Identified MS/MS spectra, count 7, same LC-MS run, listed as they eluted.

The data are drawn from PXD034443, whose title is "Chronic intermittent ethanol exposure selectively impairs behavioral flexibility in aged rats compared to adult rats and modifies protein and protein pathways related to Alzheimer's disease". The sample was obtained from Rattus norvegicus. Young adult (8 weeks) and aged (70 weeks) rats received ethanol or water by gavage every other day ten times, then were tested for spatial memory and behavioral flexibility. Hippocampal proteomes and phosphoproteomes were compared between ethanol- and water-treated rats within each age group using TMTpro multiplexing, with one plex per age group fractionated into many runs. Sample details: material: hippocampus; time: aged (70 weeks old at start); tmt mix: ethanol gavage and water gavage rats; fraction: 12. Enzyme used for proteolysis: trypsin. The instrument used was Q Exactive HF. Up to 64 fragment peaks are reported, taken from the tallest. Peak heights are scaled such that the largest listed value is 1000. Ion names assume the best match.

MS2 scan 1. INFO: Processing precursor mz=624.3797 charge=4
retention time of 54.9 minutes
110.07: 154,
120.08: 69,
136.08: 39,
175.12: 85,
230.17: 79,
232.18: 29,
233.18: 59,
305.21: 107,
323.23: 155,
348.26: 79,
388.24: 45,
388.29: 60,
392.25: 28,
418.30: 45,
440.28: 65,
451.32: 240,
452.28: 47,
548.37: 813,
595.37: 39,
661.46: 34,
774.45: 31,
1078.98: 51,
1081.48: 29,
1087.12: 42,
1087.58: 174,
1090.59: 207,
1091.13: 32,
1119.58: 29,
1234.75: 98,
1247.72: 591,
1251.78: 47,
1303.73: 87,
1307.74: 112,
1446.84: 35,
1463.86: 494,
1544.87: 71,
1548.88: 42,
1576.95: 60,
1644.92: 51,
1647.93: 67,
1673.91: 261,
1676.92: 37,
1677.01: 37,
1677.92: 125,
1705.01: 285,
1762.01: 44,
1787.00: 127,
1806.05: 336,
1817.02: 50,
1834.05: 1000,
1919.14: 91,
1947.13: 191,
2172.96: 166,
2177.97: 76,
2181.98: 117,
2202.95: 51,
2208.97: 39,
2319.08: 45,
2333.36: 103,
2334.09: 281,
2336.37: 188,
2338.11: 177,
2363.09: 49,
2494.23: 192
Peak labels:
| m/z | ion |
|---|---|
| 451.32 | y1 +K(+304.21) |
| 548.37 | y2 +P |
| 661.46 | y3 +I |
| 1251.78 | b5 |
| 1463.86 | b7 +PD |
| 1576.95 | b8 +I |
| 1705.01 | b9 +Q |
| 1834.05 | b10 +E |
| 1947.13 | b11 +I |
| 1806.05 | y10-NH3 |
| 1919.14 | y11-H2O |
| 1234.75 | b5-NH3 |
| 1446.84 | b7-NH3 |
| 1817.02 | b10-NH3 |
| 1677.01 | a9 |
| 120.08 | imm F |
| 305.21 | whole tag |
Candidate sequences:
- (+304.21)-RPNFK(+304.21)PDIQEIPK(+304.21) (prob. 99%)

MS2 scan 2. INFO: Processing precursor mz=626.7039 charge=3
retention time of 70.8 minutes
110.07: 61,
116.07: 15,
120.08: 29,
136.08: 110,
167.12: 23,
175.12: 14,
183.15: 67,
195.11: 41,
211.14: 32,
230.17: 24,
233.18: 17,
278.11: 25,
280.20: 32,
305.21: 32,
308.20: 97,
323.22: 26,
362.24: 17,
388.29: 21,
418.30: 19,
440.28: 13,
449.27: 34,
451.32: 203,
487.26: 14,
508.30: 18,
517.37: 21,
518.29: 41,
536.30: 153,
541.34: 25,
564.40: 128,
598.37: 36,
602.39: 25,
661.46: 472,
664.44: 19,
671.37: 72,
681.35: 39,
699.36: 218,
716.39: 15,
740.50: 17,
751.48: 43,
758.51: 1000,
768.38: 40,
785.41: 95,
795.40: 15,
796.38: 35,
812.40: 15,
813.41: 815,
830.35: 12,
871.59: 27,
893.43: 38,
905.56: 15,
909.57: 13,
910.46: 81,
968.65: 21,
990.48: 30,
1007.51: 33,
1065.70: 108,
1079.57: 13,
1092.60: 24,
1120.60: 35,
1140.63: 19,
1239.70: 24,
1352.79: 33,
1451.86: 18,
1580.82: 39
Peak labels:
| m/z | ion |
|---|---|
| 451.32 | y1 +K(+304.21) |
| 564.40 | y2 +L |
| 661.46 | y3 +P |
| 758.51 | y4 +P |
| 871.59 | y5 +L |
| 968.65 | y6 +P |
| 1065.70 | y7 +P |
| 362.24 | b1 +(+304.21)-G |
| 449.27 | b2 +S |
| 536.30 | b3 +S |
| 699.36 | b4 +Y |
| 813.41 | b5 +N |
| 910.46 | b6 +P |
| 1007.51 | b7 +P |
| 1120.60 | b8 +L |
| 740.50 | y4-H2O |
| 518.29 | b3-H2O |
| 681.35 | b4-H2O |
| 795.40 | b5-H2O |
| 796.38 | b5-NH3 |
| 893.43 | b6-NH3 |
| 990.48 | b7-NH3 |
| 508.30 | a3 |
| 671.37 | a4 |
| 785.41 | a5 |
| 1092.60 | a8 |
| 167.12 | internal PP-CO |
| 183.15 | internal PL-CO |
| 195.11 | internal PP |
| 211.14 | internal PL |
| 278.11 | internal YN |
| 308.20 | internal PPL |
| 136.08 | imm Y |
| 305.21 | whole tag |
Candidate sequences:
- (+304.21)-GSSYNPPLPPLK(+304.21) (prob. 99%)

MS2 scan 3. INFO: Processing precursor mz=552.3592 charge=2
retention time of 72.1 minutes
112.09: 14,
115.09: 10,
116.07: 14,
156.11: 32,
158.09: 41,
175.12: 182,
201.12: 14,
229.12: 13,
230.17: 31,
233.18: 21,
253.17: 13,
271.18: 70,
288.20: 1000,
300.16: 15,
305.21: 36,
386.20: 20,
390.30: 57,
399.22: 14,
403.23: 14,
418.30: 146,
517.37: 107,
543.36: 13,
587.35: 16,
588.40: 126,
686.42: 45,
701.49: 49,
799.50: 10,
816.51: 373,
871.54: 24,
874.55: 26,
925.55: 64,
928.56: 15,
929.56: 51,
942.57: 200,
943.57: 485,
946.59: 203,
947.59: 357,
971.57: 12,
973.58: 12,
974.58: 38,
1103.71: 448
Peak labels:
| m/z | ion |
|---|---|
| 175.12 | y1 +R |
| 288.20 | y2 +L |
| 403.23 | y3 +D |
| 587.35 | y5 +AL |
| 686.42 | y6 +V |
| 418.30 | b1 +(+304.21)-I |
| 517.37 | b2 +V |
| 588.40 | b3 +A |
| 701.49 | b4 +L |
| 816.51 | b5 +D |
| 158.09 | y1-NH3 |
| 271.18 | y2-NH3 |
| 386.20 | y3-NH3 |
| 390.30 | a1 |
| 543.36 | p-H2O^2+ |
| 1103.71 | p |
| 201.12 | internal LD-CO |
| 229.12 | internal LD |
| 300.16 | internal ALD |
| 399.22 | internal VALD |
| 112.09 | imm R-NH3 |
| 305.21 | whole tag |
Candidate sequences:
- (+304.21)-IVALDLR (prob. 99%)

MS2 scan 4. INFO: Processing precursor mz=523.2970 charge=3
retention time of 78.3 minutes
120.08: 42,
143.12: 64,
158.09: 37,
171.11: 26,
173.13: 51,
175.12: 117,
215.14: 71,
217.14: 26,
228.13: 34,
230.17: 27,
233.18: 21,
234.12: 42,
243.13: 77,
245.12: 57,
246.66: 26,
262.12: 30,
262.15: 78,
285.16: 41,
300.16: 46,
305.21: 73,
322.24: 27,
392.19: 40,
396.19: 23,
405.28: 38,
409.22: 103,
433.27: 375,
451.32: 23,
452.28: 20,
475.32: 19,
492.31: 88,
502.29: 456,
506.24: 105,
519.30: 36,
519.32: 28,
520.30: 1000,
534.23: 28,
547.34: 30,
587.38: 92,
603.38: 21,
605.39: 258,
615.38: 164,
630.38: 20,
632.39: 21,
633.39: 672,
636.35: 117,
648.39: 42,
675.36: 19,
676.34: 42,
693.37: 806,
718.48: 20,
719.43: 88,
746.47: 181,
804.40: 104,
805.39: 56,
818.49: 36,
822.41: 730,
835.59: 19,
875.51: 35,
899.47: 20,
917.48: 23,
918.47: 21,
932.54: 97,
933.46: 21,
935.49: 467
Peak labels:
| m/z | ion |
|---|---|
| 175.12 | y1 +R |
| 262.15 | y2 +S |
| 409.22 | y3 +F |
| 636.35 | y5 +LN |
| 693.37 | y6 +G |
| 822.41 | y7 +E |
| 935.49 | y8 +L |
| 433.27 | b1 +(+304.21)-Q |
| 520.30 | b2 +S |
| 633.39 | b3 +I |
| 746.47 | b4 +L |
| 875.51 | b5 +E |
| 932.54 | b6 +G |
| 158.09 | y1-NH3 |
| 245.12 | y2-NH3 |
| 392.19 | y3-NH3 |
| 506.24 | y4-NH3 |
| 675.36 | y6-H2O |
| 676.34 | y6-NH3 |
| 804.40 | y7-H2O |
| 805.39 | y7-NH3 |
| 917.48 | y8-H2O |
| 918.47 | y8-NH3 |
| 502.29 | b2-H2O |
| 615.38 | b3-H2O |
| 405.28 | a1 |
| 492.31 | a2 |
| 605.39 | a3 |
| 718.48 | a4 |
| 143.12 | internal GL-CO |
| 171.11 | internal GL |
| 215.14 | internal LE-CO |
| 228.13 | internal LN |
| 234.12 | internal NF-CO |
| 243.13 | internal LE |
| 262.12 | internal NF |
| 285.16 | internal GLN |
| 300.16 | internal LEG |
| 120.08 | imm F |
| 305.21 | whole tag |
Candidate sequences:
- (+304.21)-QSILEGLNFSR (prob. 99%)

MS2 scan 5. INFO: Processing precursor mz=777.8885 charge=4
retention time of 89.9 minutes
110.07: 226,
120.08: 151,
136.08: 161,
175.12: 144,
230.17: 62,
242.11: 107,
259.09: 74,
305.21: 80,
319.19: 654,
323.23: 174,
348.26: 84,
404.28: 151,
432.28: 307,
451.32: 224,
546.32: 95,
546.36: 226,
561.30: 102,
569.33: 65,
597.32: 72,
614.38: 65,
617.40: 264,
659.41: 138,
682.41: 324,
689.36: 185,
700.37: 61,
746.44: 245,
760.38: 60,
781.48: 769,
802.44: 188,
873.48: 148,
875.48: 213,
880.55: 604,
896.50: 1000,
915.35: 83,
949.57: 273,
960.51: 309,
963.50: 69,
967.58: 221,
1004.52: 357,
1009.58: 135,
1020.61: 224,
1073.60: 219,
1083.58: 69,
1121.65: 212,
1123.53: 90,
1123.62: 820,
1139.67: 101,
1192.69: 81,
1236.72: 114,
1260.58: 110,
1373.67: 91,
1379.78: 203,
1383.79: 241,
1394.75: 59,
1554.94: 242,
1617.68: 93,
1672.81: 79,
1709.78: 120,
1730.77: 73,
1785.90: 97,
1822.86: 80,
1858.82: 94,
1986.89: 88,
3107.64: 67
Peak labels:
| m/z | ion |
|---|---|
| 175.12 | y1 +R |
| 561.30 | y5 |
| 689.36 | y6 +Q |
| 802.44 | y7 +I |
| 873.48 | y8 +A |
| 960.51 | y9 +S |
| 1073.60 | y10 +L |
| 546.36 | b2 +(+304.21)-QL |
| 617.40 | b3 +A |
| 746.44 | b4 +E |
| 875.48 | b5 +E |
| 1004.52 | b6 +E |
| 700.37 | y14-H2O^2+ |
| 305.21 | whole tag |
Candidate sequences:
- (+304.21)-QLAEEEPMDTDQGSTVLSAIQSEVAR (prob. 90%)

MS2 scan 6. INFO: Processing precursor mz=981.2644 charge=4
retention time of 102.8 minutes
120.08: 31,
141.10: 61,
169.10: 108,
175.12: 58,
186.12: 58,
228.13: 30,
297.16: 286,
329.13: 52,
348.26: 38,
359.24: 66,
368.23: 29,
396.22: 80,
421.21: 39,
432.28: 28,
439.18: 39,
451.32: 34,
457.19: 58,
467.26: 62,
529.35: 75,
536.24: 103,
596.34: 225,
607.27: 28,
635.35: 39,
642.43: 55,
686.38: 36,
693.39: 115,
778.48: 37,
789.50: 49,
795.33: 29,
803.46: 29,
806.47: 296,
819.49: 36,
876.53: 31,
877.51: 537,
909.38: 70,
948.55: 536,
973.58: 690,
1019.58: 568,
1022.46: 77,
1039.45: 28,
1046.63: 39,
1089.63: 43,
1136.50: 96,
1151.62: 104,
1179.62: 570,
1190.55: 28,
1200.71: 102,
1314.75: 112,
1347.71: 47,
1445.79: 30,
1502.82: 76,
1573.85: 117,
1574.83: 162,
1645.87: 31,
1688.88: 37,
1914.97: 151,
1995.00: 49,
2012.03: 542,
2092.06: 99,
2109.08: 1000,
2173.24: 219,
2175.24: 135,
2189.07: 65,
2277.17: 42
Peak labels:
| m/z | ion |
|---|---|
| 175.12 | y1 +R |
| 359.24 | y3 +AL |
| 529.35 | y5 +GI |
| 642.43 | y6 +L |
| 789.50 | y7 +F |
| 876.53 | y8 +S |
| 973.58 | y9 +P |
| 1200.71 | y11 +LN |
| 1314.75 | y12 +N |
| 1445.79 | y13 +M |
| 1502.82 | y14 +G |
| 1573.85 | y15 +A |
| 1688.88 | y16 +D |
| 1914.97 | y18 +PE |
| 2012.03 | y19 +P |
| 2109.08 | y20 +P |
| 2277.17 | y22 +PA |
| 596.34 | b3 +(+304.21)-GSF |
| 693.39 | b4 +P |
| 806.47 | b5 +L |
| 877.51 | b6 +A |
| 948.55 | b7 +A |
| 1019.58 | b8 +A |
| 1179.62 | b9 +C(+57.02) |
| 1347.71 | b11 +PA |
| 1574.83 | b13 +QV |
| 1645.87 | b14 +A |
| 1995.00 | y19-NH3 |
| 2092.06 | y20-NH3 |
| 778.48 | a5 |
| 1151.62 | a9 |
| 141.10 | internal PA-CO |
| 169.10 | internal PA |
| 228.13 | internal QV |
| 297.16 | internal PAQ |
| 329.13 | internal AC(+57.02)P |
| 396.22 | internal PAQV |
| 421.21 | internal PPPE |
| 439.18 | internal PPED |
| 457.19 | internal C(+57.02)PAQ |
| 467.26 | internal PAQVA |
| 536.24 | internal PPPED |
| 607.27 | internal PPPEDA |
| 120.08 | imm F |
Candidate sequences:
- (+304.21)-GSFPLAAAC(+57.02)PAQVAPAPPPEDAGMNLNPSFLGIALR (prob. 99%)

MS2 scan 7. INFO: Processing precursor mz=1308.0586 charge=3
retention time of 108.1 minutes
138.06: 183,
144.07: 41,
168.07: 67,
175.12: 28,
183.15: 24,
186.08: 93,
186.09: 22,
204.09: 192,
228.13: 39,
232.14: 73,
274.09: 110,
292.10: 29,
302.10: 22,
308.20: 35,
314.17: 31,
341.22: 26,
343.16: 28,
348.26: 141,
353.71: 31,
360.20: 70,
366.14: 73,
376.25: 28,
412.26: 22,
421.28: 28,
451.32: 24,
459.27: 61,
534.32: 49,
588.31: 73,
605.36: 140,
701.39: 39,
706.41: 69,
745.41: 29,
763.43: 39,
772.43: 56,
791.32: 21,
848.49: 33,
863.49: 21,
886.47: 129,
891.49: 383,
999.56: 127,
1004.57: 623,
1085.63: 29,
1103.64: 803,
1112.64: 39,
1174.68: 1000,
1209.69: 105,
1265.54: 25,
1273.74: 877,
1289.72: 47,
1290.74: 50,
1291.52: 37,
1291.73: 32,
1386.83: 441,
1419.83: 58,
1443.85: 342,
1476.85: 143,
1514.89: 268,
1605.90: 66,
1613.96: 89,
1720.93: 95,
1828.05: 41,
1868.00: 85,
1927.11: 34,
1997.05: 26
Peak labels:
| m/z | ion |
|---|---|
| 175.12 | y1 +R |
| 232.14 | y2 +G |
| 360.20 | y3 +Q |
| 459.27 | y4 +V |
| 588.31 | y5 +E |
| 701.39 | y6 +L |
| 772.43 | y7 +A |
| 886.47 | y8 +N |
| 999.56 | y9 +L |
| 1112.64 | y10 +I |
| 1209.69 | y11 +P |
| 1419.83 | y13 +LP |
| 1476.85 | y14 +G |
| 1605.90 | y15 +E |
| 1720.93 | y16 +D |
| 1868.00 | y17 +F |
| 376.25 | b1 +(+304.21)-A |
| 534.32 | b3 +GT |
| 605.36 | b4 +A |
| 706.41 | b5 +T |
| 763.43 | b6 +G |
| 891.49 | b7 +Q |
| 1004.57 | b8 +I |
| 1103.64 | b9 +V |
| 1174.68 | b10 +A |
| 1273.74 | b11 +V |
| 1386.83 | b12 +I |
| 1443.85 | b13 +G |
| 1514.89 | b14 +A |
| 1613.96 | b15 +V |
| 1828.05 | b17 +VD |
| 1927.11 | b18 +V |
| 1289.72 | y12-NH3 |
| 745.41 | b6-H2O |
| 1085.63 | b9-H2O |
| 348.26 | a1 |
| 863.49 | a7 |
| 186.09 | internal GQ |
| 228.13 | internal VQ |
| 302.10 | internal DEG |
| 308.20 | internal LPP |
| 314.17 | internal VVD |
| 341.22 | internal QIV |
| 343.16 | internal DVQ |
| 412.26 | internal QIVA |
| 421.28 | internal LPPI |
Candidate sequences:
- (+304.21)-AGTATGQIVAVIGAVVDVQFDEGLPPILNALEVQGR (prob. 99%)